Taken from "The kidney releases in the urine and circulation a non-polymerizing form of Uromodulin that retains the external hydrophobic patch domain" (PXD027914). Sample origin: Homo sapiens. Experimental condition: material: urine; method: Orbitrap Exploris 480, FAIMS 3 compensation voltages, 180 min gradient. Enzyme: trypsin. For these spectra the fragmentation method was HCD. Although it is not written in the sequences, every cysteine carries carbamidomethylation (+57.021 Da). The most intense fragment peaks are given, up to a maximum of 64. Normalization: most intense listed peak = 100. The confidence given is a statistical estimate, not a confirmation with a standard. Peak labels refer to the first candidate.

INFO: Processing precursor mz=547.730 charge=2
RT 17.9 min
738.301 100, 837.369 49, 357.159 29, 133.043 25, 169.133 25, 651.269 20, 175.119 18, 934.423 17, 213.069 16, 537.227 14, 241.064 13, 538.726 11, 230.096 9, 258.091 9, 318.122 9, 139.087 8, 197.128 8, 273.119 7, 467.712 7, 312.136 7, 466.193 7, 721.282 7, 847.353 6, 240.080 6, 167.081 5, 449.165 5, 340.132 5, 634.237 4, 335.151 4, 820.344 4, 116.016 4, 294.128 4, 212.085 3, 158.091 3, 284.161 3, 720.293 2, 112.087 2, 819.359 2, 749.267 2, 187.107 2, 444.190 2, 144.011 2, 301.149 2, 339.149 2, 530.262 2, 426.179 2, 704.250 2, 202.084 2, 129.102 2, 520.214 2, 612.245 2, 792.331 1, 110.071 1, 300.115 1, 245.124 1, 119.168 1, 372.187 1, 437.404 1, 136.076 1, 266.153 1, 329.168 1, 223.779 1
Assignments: 175.12: y1 +R, 335.15: y2 +C, 466.19: y3 +M, 537.23: y4 +A, 651.27: y5 +N, 738.30: y6 +S, 837.37: y7 +V, 934.42: y8 +P, 467.71: y8^2, 258.09: b2 +CP, 357.16: b3 +V, 444.19: b4 +S, 158.09: y1-17, 318.12: y2-17, 449.17: y3-17, 634.24: y5-17, 720.29: y6-18, 721.28: y6-17, 819.36: y7-18, 820.34: y7-17, 240.08: b2-18, 339.15: b3-18, 426.18: b4-18, 612.25: b6-17, 133.04: a1, 230.10: a2, 538.73: precursor-18^2, 169.13: int PV-28, 187.11: int VS, 197.13: int PV, 202.08: int SN, 273.12: int SNA, 284.16: int PVS, 301.15: int VSN, 372.19: int VSNA, 112.09: R-17 immonium
Plausible peptides:
1. CPVSNAMCR - firm, 99%
Calculated mass: 1093.4467 Da; Matched intensity: 82%; Cleavages seen: 8 of 8; Source protein: EGF-containing fibulin-like extracellular matrix protein 1 (EFEMP1, Q12805); Location: 379-387; Taxon: Homo sapiens; Neutral mass: 1093.445 Da; Order not fixed by the main ion series: none